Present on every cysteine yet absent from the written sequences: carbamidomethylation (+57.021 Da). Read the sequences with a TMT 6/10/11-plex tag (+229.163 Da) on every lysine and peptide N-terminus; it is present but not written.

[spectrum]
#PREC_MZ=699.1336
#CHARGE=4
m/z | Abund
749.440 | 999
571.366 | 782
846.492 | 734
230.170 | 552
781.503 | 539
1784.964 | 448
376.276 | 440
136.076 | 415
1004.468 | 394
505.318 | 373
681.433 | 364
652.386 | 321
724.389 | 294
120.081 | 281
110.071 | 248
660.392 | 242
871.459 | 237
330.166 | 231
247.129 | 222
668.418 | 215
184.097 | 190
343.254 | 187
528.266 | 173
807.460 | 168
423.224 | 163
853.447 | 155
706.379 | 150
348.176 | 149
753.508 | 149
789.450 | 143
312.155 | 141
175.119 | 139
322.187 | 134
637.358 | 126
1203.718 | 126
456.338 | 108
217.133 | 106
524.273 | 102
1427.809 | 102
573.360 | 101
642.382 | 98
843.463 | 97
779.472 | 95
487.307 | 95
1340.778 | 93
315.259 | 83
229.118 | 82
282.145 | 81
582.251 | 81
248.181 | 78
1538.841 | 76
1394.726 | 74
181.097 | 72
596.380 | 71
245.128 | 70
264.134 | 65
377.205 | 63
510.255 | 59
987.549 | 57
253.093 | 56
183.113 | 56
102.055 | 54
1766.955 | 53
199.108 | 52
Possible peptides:
#1 IIDPLPPIDHSEIDYPPFEK 0.99
Modifications: only the fixed ones
Molecular formula: C126[13C]8H203N25[15N]2O37
Error: +0.4 ppm
Intensity explained: 64%
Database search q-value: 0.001
Protein: ATP-dependent RNA helicase DDX42 (DDX42, Q86XP3)
Location: 196-215
Species: Homo sapiens
Fragment assignments: 102.055 [imm(E)], 110.071 [imm(H)], 120.081 [imm(F)], 136.076 [imm(Y)], 217.133 [int. PF-28], 229.118 [int. ID], 230.170 [tag ion], 245.128 [int. PF], 253.093 [int. DH], 312.155 [int. SEI-18], 315.259 [a1], 330.166 [int. SEI], 343.254 [b1], 376.276 [y1], 423.224 [int. DPLP], 456.338 [b2], 487.307 [y2-18], 505.318 [y2], 571.366 [b3], 652.386 [y3], 668.418 [b4], 749.440 [y4], 753.508 [a5], 781.503 [b5], 846.492 [y5], 1203.718 [b9], 1340.778 [b10], 1427.809 [b11], 1538.841 [b12-18], 1766.955 [b14-18], 1784.964 [b14]

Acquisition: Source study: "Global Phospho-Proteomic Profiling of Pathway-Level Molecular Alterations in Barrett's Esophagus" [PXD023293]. The specimen is from Homo sapiens. Proteins were cut into peptides with trypsin. For these measurements the instrument was Q Exactive HF-X. The software merged each recognised isotope cluster into one peak at charge 1.